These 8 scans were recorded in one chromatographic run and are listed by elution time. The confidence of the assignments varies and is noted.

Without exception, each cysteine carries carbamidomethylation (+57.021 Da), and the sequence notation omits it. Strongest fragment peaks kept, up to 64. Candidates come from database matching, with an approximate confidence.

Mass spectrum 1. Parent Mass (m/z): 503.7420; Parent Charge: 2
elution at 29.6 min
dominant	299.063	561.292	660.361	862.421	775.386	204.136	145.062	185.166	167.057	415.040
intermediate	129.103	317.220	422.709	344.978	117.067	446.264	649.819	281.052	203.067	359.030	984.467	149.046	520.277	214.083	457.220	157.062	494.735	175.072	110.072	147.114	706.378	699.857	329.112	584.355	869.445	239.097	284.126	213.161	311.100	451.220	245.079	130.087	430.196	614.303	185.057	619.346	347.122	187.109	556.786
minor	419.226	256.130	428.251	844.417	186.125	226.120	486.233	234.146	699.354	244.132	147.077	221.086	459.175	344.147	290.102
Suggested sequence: GSSDVDQ[Deamidated]LGK (0.99)
Precursor error: +7.9 ppm | Matched intensity: 54%
Assigned peaks:
147.114  y(1)
204.136  y(2)
317.220  y(3)
446.264  y(4)
561.292  y(5)
660.361  y(6)
775.386  y(7)
862.421  y(8)
145.062  b(2)
347.122  b(4)
129.103  y(1)-H2O
130.087  y(1)-NH3
186.125  y(2)-H2O
187.109  y(2)-NH3
428.251  y(4)-H2O
844.417  y(8)-H2O
422.709  y(8)-H2O 2+
214.083  b(3)-H2O
329.112  b(4)-H2O
117.067  a(2)
494.735  prec-H2O 2+
147.077  SS-CO internal
157.062  SS-H2O internal
175.072  SS internal
185.057  SD-H2O internal
203.067  SD internal
245.079  DQ[Deamidated] internal
290.102  SSD internal
344.147  VDQ[Deamidated] internal
459.175  DVDQ[Deamidated] internal

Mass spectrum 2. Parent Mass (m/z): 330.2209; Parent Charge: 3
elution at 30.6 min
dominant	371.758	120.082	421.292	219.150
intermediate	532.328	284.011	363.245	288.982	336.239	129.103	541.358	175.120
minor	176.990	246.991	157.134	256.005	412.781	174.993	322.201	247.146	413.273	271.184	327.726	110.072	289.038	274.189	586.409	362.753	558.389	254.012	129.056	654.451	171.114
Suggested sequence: FVALKRVR (0.99)
Precursor error: +6.8 ppm | Matched intensity: 79%
Assigned peaks:
175.120  y(1)
274.189  y(2)
558.389  y(4)
336.239  y(5) 2+
371.758  y(6) 2+
421.292  y(7) 2+
247.146  b(2)
271.184  y(4)-NH3 2+
654.451  y(5)-NH3
327.726  y(5)-NH3 2+
363.245  y(6)-NH3 2+
412.781  y(7)-NH3 2+
541.358  b(5)-H2O
219.150  a(2)
171.114  VA internal
120.082  imm F

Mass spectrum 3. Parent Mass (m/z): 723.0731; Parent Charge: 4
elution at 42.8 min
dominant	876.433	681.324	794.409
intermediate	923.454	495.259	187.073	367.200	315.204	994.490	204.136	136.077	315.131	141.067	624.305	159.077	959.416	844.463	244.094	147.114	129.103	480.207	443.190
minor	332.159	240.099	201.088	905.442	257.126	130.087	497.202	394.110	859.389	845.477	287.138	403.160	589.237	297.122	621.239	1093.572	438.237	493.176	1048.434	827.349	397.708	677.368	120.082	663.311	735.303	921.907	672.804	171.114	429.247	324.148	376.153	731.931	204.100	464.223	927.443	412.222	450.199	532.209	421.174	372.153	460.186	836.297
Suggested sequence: [Carbamyl]-EKDGLCRADQQYECVAEIGEGAYGK (0.90)
Precursor error: -2.5 ppm | Matched intensity: 58%
Assigned peaks:
147.114  y(1)
204.136  y(2)
367.200  y(3)
438.237  y(4)
495.259  y(5)
624.305  y(6)
681.324  y(7)
794.409  y(8)
397.708  y(8) 2+
923.454  y(9)
994.490  y(10)
672.804  b(11) 2+
129.103  y(1)-H2O
130.087  y(1)-NH3
663.311  y(7)-H2O
332.159  y(7)-H2O 2+
905.442  y(9)-H2O
159.077  AD-CO internal
171.114  GL internal
187.073  AD internal
201.088  AE internal
244.094  DQ internal
257.126  QQ internal
315.131  ADQ internal
372.153  DQQ internal
403.160  QYE-H2O internal
421.174  QYE internal
443.190  ADQQ internal
460.186  ECVA internal
136.077  imm Y

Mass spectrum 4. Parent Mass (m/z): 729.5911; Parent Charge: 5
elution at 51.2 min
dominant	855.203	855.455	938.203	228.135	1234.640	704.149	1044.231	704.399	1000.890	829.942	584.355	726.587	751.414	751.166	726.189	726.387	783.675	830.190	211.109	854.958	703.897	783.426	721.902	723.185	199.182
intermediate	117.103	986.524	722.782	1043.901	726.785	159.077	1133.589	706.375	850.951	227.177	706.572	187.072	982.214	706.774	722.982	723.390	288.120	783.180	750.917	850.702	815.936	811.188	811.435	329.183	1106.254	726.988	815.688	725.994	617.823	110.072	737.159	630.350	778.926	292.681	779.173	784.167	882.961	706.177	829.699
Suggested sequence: VQTGEEGMPLSTIREVAVLRHLETFEHPNVVR (0.60); or anything else (0.40)
Assigned peaks:
584.355  y(5)
292.681  y(5) 2+
938.203  y(24) 3+
1000.890  y(26) 3+
1043.901  y(27) 3+
228.135  b(2)
329.183  b(3)
211.109  b(2)-NH3
725.994  prec-H2O 5+
726.189  prec-NH3 5+
288.120  TGE internal
110.072  imm H
726.387  prec-NH3 5+ M+1
726.587  prec-NH3 5+ M+2
726.785  prec-NH3 5+ M+3
1044.231  y(27) 3+ M+1

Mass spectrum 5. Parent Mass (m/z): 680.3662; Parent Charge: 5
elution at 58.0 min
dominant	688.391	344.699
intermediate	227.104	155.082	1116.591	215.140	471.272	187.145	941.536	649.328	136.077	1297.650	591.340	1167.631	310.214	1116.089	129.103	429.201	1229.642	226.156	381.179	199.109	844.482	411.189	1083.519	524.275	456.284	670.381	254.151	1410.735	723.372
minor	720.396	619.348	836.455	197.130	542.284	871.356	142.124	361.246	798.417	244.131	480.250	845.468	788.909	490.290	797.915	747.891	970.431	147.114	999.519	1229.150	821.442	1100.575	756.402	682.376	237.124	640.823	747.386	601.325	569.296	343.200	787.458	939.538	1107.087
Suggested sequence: LTLVFEHVDQDLTTYLDKVPEPGVPTETIK (0.90)
Precursor error: +7.1 ppm | Matched intensity: 81%
Assigned peaks:
147.114  y(1)
361.246  y(3)
490.290  y(4)
591.340  y(5)
688.391  y(6)
344.699  y(6) 2+
787.458  y(7)
844.482  y(8)
941.536  y(9)
471.272  y(9) 2+
1167.631  y(11)
215.140  b(2)
939.538  b(8)
1297.650  b(11)
649.328  b(11) 2+
1410.735  b(12)
756.402  b(13) 2+
1116.089  b(19) 2+
129.103  y(1)-H2O
670.381  y(6)-H2O
197.130  b(2)-H2O
310.214  b(3)-H2O
747.386  b(13)-H2O 2+
797.915  b(14)-H2O 2+
1107.087  b(19)-H2O 2+
187.145  a(2)
155.082  PG internal
199.109  PT internal
227.104  PE internal
244.131  DK internal
254.151  PGV internal
343.200  DKV internal
381.179  PEPG internal
429.201  PTET internal
456.284  LDKV internal
480.250  PEPGV internal
542.284  PTETI internal
136.077  imm Y
747.891  b(13)-H2O 2+ M+1
798.417  b(14)-H2O 2+ M+1
1116.591  b(19) 2+ M+1

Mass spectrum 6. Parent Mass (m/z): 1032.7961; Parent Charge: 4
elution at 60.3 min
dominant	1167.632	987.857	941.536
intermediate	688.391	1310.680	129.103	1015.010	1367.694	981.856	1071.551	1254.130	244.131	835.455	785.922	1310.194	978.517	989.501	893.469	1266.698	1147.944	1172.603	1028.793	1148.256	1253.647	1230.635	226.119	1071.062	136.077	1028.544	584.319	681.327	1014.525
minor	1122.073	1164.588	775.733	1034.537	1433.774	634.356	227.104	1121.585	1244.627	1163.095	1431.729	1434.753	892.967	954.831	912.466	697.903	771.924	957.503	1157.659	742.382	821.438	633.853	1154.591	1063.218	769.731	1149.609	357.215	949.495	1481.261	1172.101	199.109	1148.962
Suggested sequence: TDRETKLTLVFEHVDQDLTTYLDKVPEPGVPTETIK (0.90)
Precursor error: +5.8 ppm | Matched intensity: 70%
Assigned peaks:
688.391  y(6)
941.536  y(9)
1167.632  y(11)
584.319  y(11) 2+
1266.698  y(12)
633.853  y(12) 2+
697.903  y(13) 2+
1172.603  y(21) 2+
1157.659  b(10)
1433.774  b(12)
785.922  b(13) 2+
835.455  b(14) 2+
892.967  b(15) 2+
1014.525  b(17) 2+
1071.062  b(18) 2+
1121.585  b(19) 2+
1172.101  b(20) 2+
1253.647  b(21) 2+
1310.194  b(22) 2+
1367.694  b(23) 2+
1431.729  b(24) 2+
954.831  b(24) 3+
1481.261  b(25) 2+
987.857  b(25) 3+
1063.218  b(27) 3+
129.103  y(1)-H2O
1149.609  y(11)-H2O
1163.095  b(20)-H2O 2+
1244.627  b(21)-H2O 2+
1028.544  prec-NH3 4+
199.109  PT internal
227.104  PE internal
244.131  DK internal
357.215  LDK internal
136.077  imm Y
634.356  y(12) 2+ M+1
893.469  b(15) 2+ M+1
1028.793  prec-NH3 4+ M+1

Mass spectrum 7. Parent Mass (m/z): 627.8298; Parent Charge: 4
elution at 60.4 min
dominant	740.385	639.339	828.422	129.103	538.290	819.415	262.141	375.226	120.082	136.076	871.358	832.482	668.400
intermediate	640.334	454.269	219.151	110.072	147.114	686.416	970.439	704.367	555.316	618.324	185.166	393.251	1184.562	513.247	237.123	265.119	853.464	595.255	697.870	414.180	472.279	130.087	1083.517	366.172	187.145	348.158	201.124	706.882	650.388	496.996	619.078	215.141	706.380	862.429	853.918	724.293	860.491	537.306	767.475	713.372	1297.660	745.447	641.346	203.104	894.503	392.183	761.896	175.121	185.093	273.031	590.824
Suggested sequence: ETKLTLVFEHVDQDLTTYLDK (0.99)
Precursor error: +4.2 ppm | Matched intensity: 68%
Assigned peaks:
147.114  y(1)
262.141  y(2)
375.226  y(3)
538.290  y(4)
639.339  y(5)
740.385  y(6)
853.464  y(7)
472.279  b(4)
686.416  b(6)
706.882  b(12) 2+
828.422  b(14) 2+
129.103  y(1)-H2O
130.087  y(1)-NH3
454.269  b(4)-H2O
555.316  b(5)-H2O
668.400  b(6)-H2O
767.475  b(7)-H2O
590.824  b(10)-H2O 2+
697.870  b(12)-H2O 2+
761.896  b(13)-H2O 2+
819.415  b(14)-H2O 2+
203.104  a(2)
187.145  LT-CO internal
215.141  LT internal
237.123  TY-CO internal
265.119  TY internal
392.183  YLD internal
414.180  FEH internal
513.247  VFEH internal
110.072  imm H
120.082  imm F
136.076  imm Y

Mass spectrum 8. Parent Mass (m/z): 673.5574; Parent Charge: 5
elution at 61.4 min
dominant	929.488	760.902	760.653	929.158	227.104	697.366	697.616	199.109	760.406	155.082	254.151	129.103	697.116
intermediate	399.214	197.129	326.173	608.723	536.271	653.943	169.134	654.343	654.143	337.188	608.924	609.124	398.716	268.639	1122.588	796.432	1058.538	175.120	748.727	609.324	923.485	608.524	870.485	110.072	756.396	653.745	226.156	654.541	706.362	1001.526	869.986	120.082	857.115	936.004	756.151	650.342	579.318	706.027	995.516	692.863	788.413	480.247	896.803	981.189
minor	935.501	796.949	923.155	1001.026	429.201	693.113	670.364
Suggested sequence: VPEPGVPTETIKDMMFQLLRGLDFLHSHR (0.99)
Precursor error: +7.1 ppm | Matched intensity: 50%
Assigned peaks:
175.120  y(1)
399.214  y(3)
536.271  y(4)
268.639  y(4) 2+
796.432  y(6)
398.716  y(6) 2+
869.986  y(14) 2+
935.501  y(15) 2+
1001.026  y(16) 2+
1058.538  y(17) 2+
706.027  y(17) 3+
1122.588  y(18) 2+
748.727  y(18) 3+
896.803  y(22) 3+
929.158  y(23) 3+
981.189  y(25) 3+
608.524  y(26) 5+
653.745  y(28) 5+
197.129  b(2)
326.173  b(3)
480.247  b(5)
579.318  b(6)
169.134  a(2)
254.151  PGV internal
429.201  PTET internal
110.072  imm H
120.082  imm F
608.723  y(26) 5+ M+1
608.924  y(26) 5+ M+2
609.124  y(26) 5+ M+3
653.943  y(28) 5+ M+1
654.143  y(28) 5+ M+2
654.343  y(28) 5+ M+3
706.362  y(17) 3+ M+1
870.485  y(14) 2+ M+1
929.488  y(23) 3+ M+1
936.004  y(15) 2+ M+1
1001.526  y(16) 2+ M+1

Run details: The specimen is from Homo sapiens. The digest was prepared with trypsin. For these spectra the fragmentation method was HCD.